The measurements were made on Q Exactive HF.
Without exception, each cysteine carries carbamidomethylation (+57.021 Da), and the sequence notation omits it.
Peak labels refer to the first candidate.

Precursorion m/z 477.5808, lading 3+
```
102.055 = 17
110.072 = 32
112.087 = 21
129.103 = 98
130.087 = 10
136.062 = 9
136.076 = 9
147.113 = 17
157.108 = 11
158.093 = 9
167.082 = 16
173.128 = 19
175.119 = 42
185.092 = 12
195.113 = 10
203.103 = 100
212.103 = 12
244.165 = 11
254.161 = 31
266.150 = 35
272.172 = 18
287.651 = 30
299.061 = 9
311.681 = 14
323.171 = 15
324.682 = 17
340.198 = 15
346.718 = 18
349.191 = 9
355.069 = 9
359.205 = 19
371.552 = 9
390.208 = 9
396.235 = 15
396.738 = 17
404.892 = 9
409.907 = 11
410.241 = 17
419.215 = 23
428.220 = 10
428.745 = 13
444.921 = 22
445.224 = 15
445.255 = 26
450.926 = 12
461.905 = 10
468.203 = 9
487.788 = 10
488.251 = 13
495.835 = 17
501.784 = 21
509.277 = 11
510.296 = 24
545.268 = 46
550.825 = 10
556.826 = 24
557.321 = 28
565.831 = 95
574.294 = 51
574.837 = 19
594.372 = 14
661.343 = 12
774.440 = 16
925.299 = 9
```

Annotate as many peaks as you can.
y2 +PS at 203.103, y4 +NK at 445.255, b2 +RP at 254.161, b7(2+) at 445.224, y2-H2O at 185.092, y4-NH3 at 428.220, y8-NH3(2+) at 419.215, b3-H3PO4 at 323.171, b7-H3PO4(2+) at 396.235, b9-H3PO4(2+) at 501.784, b10-H3PO4(2+) at 565.831, precursor-H3PO4(3+) at 444.921, internal PNK at 340.198, internal QLAP at 410.241, imm(R-NH3) at 112.087

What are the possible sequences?
RPS(+79.97)RQLAPNKPS
ID confidence: confident
Other possibilities: none